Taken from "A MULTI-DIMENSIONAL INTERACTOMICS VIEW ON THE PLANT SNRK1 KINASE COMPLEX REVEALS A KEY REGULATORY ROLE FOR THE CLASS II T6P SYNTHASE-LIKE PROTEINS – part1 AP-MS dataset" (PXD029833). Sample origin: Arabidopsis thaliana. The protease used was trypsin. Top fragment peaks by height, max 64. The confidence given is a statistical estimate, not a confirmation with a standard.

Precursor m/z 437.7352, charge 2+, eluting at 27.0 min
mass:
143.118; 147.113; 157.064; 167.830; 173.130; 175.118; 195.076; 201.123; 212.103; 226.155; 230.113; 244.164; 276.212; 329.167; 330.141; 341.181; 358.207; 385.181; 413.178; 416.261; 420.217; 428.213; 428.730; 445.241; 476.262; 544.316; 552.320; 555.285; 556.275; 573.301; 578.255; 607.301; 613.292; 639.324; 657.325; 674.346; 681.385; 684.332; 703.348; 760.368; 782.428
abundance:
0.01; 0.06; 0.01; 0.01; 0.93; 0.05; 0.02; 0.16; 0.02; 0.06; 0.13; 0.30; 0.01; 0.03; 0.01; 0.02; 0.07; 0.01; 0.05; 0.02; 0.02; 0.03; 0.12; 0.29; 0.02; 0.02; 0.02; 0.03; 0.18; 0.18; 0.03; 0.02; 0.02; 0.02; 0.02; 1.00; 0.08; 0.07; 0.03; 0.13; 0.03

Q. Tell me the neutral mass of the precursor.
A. Neutral mass = 2 × (m/z − 1.00728) = 873.456 Da.

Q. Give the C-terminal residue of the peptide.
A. K, that is, lysine.

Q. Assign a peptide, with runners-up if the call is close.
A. SLTQSNPK
ID confidence: very strong, 99%

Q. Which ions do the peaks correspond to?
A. y1 = 147.113 | y2 = 244.164 | y3 = 358.207 | y4 = 445.241 | y5 = 573.301 | y6 = 674.346 | b2 = 201.123 | y2-H2O = 226.155 | y3-NH3 = 341.181 | y4-NH3 = 428.213 | y5-H2O = 555.285 | y5-NH3 = 556.275 | y6-NH3 = 657.325 | y6-NH3++ = 329.167 | b6-H2O = 613.292 | a2 = 173.130 | prec-H2O++ = 428.730 | NP internal = 212.103 | TQ internal = 230.113 | QSN internal = 330.141

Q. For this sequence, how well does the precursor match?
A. That is an error of +0.3 ppm, since the calculated m/z is 437.7351.

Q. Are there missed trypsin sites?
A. Zero.